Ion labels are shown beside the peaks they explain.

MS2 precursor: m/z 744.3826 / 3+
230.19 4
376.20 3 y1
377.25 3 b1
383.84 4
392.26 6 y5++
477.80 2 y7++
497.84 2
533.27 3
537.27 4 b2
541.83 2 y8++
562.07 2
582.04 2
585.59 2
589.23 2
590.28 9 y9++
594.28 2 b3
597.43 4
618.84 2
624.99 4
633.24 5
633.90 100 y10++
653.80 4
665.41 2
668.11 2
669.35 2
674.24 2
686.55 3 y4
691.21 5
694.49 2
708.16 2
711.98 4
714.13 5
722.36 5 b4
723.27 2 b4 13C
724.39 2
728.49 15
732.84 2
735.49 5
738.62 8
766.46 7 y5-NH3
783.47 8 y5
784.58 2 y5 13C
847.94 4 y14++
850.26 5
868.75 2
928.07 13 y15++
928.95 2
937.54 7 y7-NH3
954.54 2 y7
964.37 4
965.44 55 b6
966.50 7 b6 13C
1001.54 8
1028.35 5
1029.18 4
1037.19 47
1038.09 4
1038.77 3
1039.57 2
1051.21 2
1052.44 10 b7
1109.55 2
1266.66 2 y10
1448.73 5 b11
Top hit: (+229.16)-FC(+57.02)GQQDSPQGNPPGRK(+229.16)
How sure: 99%
Mods: a TMT 6/10/11-plex tag on the N-terminus, carbamidomethylation on C2 and a TMT 6/10/11-plex tag on K16; Chemical formula: C89[13C]8H153N27[15N]2O29S; Error: -2.6 ppm; Share of listed intensity explained: 59%; Bonds covered: 11 of 15; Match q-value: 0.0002; Stretches of unproven order: Q5-D6, G10-N11, P13-R15

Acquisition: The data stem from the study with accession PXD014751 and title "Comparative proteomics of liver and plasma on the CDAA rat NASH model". The biological material was derived from Rattus norvegicus. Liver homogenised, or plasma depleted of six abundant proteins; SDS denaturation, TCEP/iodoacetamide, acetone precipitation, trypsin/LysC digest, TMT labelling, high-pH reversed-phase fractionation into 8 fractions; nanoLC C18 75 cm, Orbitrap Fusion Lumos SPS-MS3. Recorded for this sample: strain: Han Wistar (RjHan:WI); time: 12 weeks on diet; diet: CDAA and CSAA animals mixed in one TMT plex. Digested with trypsin. Precursors were fragmented using CID; instrument: Orbitrap Fusion Lumos. Expect fragment mass errors of up to 0.5 m/z.